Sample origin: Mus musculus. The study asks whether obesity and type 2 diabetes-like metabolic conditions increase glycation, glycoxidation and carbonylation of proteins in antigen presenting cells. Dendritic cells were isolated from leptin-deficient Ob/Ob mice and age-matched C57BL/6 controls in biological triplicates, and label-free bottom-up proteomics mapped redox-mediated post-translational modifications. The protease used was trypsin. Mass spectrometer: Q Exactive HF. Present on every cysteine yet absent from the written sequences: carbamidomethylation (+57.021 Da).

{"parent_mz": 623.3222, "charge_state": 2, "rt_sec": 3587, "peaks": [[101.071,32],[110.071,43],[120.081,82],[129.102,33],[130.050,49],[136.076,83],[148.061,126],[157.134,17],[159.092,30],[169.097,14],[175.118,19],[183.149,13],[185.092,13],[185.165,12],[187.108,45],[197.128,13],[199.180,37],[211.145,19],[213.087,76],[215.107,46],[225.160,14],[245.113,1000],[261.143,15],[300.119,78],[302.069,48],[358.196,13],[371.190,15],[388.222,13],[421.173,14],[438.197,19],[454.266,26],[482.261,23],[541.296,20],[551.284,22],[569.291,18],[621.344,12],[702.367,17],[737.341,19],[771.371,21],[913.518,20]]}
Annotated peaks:
- y1-H2O, 130.050
- imm. Y, 136.076
- y1, 148.061
- int IP-CO, 183.149
- b2, 185.092
- int IP, 211.145
- int PD, 213.087
- y2, 245.113
- b3, 300.119
- y3, 358.196
- b5-H2O, 438.197
- int PDVGL, 482.261
- a6, 541.296
- b6-H2O, 551.284
- b6, 569.291
- b8-H2O, 771.371
Potential peptides:
#1 SPDVGLYGVIPE: 99%
PTMs: none
Calculated monoisotopic mass: 1244.6289 Da
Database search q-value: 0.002
Source protein: Ras GTPase-activating-like protein IQGAP1 (Iqgap1, Q9JKF1)
Residues: 648-659
Observed mass: 1244.630 Da
Specificity: one end was not made by the enzyme
Residues the ladder does not order: S1-P2, V4-L6, Y7-V9